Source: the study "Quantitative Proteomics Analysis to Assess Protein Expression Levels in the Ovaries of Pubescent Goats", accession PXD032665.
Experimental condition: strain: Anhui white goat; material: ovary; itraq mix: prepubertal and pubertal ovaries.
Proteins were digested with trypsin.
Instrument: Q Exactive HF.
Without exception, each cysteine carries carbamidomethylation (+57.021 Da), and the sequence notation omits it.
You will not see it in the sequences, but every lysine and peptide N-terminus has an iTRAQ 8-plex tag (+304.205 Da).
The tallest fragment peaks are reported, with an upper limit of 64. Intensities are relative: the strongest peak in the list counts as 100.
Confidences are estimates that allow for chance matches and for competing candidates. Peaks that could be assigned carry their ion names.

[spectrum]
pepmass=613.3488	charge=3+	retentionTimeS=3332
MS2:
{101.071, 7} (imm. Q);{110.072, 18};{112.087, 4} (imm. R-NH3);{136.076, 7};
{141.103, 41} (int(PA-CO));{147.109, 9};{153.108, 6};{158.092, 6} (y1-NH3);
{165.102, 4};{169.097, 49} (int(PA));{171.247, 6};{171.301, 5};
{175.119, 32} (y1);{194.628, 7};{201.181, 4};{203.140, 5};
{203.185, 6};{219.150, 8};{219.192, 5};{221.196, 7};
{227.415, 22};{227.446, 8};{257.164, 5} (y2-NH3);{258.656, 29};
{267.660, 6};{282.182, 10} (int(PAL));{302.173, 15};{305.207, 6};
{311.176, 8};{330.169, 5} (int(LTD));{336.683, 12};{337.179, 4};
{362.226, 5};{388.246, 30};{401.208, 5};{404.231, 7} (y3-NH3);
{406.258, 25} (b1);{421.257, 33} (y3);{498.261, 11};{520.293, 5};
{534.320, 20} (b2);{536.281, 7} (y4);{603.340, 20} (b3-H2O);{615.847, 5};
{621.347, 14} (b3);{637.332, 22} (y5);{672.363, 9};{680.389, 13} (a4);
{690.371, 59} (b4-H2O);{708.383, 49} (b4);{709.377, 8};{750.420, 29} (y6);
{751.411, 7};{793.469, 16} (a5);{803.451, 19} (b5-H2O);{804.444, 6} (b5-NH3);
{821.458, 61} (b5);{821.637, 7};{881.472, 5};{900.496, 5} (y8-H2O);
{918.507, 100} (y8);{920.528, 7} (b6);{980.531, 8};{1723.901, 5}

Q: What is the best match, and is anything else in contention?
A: TQSSLVPALTDFVR (confidence 99%)

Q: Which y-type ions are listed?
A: y1, y3, y4, y5, y6 and y8.

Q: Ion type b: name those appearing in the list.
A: b1, b2, b3, b4, b5 and b6.

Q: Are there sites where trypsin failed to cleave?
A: None.